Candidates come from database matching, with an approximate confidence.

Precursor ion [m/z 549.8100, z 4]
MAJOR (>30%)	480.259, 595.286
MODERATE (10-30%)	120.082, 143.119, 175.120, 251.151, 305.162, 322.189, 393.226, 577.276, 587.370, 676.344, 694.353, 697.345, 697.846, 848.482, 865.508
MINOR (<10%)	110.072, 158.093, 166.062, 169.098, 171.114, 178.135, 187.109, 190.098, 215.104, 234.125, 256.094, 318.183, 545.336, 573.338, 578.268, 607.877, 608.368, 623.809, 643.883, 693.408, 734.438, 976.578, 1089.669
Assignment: GIFLRFNKLAVGSVVDSAFR (90%)
Modified residues: none
Monoisotopic mass: 2195.2215 Da
Cleavages seen: 13 of 19
Organism: Homo sapiens
Neutral mass: 2195.211 Da
Order not fixed by the main ion series: G1-I2, L4-R5, A10-V14
Assignments: 120.082 = imm(F) | 143.119 = a2 | 158.093 = y1-NH3 | 169.098 = int(SV-H2O) | 171.114 = b2 | 175.120 = y1 | 187.109 = int(SV) | 215.104 = int(VD) | 305.162 = y2-NH3 | 318.183 = b3 | 322.189 = y2 | 393.226 = y3 | 480.259 = y4 | 545.336 = b9 2+ | 577.276 = y5-H2O | 587.370 = b5 | 595.286 = y5 | 676.344 = y6-H2O | 693.408 = b13-H2O 2+ | 694.353 = y6 | 734.438 = b6 | 848.482 = b7 | 976.578 = b8 | 1089.669 = b9

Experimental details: Material from Homo sapiens was analysed. Proteolytic enzyme: trypsin. Precursor fragmentation: HCD.